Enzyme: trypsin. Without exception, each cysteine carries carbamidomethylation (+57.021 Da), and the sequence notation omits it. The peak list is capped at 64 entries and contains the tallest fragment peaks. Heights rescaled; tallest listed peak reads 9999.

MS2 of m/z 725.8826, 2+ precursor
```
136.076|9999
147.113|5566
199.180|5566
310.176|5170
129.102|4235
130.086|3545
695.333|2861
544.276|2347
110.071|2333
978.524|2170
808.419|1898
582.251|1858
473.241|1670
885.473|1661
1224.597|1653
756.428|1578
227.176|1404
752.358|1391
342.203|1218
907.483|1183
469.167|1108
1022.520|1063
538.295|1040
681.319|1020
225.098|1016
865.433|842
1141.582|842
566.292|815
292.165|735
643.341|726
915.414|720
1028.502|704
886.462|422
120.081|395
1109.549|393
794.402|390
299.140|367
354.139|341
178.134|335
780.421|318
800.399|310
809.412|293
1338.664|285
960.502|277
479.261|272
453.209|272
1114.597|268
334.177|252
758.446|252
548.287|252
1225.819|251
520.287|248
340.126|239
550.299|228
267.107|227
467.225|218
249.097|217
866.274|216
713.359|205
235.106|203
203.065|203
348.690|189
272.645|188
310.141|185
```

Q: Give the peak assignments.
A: 147.113: y1; 310.176: y2; 473.241: y3; 544.276: y4; 643.341: y5; 756.428: y6; 885.473: y7; 1022.520: y8; 1109.549: y9; 1224.597: y10; 227.176: b2; 342.203: b3; 566.292: b5; 695.333: b6; 808.419: b7; 907.483: b8; 978.524: b9; 1141.582: b10; 129.102: y1-H2O; 130.086: y1-NH3; 292.165: y2-H2O; 548.287: b5-H2O; 960.502: b9-H2O; 199.180: a2; 538.295: a5; 780.421: a7; 203.065: int(DS); 225.098: int(SH); 235.106: int(AY); 249.097: int(HE-H2O); 267.107: int(HE); 334.177: int(VAY); 340.126: int(DSH); 354.139: int(SHE); 453.209: int(LDSH); 467.225: int(SHEL); 469.167: int(DSHE); 479.261: int(HELV); 110.071: immonium H; 136.076: immonium Y

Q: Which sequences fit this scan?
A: ILDSHELVAYYK (very high)

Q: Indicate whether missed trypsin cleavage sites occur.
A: None.

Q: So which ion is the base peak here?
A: At m/z 136.076: immonium Y, corresponding to the immonium ion of tyrosine.

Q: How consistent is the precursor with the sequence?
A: theoretical_mz=725.8825; error=+0.2 ppm.

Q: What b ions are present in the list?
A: b2, b3, b5, b6, b7, b8, b9 and b10.